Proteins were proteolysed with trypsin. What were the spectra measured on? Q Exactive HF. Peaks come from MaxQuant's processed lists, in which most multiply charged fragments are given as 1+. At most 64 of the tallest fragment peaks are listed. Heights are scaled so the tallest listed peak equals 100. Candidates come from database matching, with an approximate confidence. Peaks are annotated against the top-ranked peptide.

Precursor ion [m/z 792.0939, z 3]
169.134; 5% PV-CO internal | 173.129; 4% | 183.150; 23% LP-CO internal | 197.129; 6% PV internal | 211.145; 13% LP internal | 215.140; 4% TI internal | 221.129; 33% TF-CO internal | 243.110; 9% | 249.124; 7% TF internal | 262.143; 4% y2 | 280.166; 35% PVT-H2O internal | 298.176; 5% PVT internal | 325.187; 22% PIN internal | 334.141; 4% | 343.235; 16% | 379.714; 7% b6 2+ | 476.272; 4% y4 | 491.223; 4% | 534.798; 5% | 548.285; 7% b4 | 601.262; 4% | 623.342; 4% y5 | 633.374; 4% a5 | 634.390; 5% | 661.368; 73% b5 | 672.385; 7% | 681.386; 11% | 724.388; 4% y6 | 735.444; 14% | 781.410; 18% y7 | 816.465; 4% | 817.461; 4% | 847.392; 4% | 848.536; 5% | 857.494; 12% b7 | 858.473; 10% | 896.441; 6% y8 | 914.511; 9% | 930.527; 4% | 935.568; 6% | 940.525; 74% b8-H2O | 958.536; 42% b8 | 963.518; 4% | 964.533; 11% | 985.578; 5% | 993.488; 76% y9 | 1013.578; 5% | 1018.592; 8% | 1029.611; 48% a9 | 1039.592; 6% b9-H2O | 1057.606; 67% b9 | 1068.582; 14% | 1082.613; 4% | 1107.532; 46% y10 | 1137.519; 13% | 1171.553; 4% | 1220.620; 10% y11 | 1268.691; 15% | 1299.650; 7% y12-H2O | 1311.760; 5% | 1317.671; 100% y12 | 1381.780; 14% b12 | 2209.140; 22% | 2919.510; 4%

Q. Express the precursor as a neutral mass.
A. 2373.260 Da. Working: subtract the proton mass 1.00728 from the m/z, then multiply by 3.

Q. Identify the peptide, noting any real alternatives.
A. RDIYLPVTVPINPDGTFTIDK [99%]

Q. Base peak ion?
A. At m/z 1317.671: y12, corresponding to the last 12 residues (PINPDGTFTIDK), charge 1+.

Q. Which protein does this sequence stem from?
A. Vitellogenin 4 precursor (vtg4, A0A8M1NAN4), residues 1325 to 1345.